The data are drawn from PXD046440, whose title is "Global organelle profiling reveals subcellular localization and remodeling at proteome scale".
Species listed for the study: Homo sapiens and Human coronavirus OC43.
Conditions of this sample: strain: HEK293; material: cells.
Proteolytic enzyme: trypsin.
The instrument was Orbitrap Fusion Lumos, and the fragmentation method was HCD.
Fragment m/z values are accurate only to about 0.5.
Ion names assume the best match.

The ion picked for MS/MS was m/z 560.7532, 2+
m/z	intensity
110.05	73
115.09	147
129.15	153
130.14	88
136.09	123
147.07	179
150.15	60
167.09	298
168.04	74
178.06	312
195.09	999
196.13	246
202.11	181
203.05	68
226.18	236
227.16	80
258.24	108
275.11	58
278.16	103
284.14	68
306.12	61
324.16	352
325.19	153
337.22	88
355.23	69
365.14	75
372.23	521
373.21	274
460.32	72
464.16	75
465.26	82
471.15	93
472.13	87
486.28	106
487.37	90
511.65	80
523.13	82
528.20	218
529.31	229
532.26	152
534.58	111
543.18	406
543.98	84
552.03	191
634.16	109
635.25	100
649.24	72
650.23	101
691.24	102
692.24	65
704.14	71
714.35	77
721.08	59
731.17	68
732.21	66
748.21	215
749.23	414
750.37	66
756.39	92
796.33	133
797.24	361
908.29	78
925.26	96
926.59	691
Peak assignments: y1-18 at 129.15, y1 at 147.07, b2-17 at 195.09, y2-18 at 226.18, b3 at 325.19, y3-18 at 355.23, y3 at 373.21, precursor-18(2+) at 552.03, y5 at 649.24, b6 at 748.21, y6 at 796.33
Likeliest peptide: NPLM(ox)EM(ox)EPK
Estimated confidence: 0.98
Elemental formula: C46H77N11O17S2 | Precursor error: -1.9 ppm | Cleavages seen: 4 of 8 | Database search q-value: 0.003 | Measured neutral mass: 1119.492 Da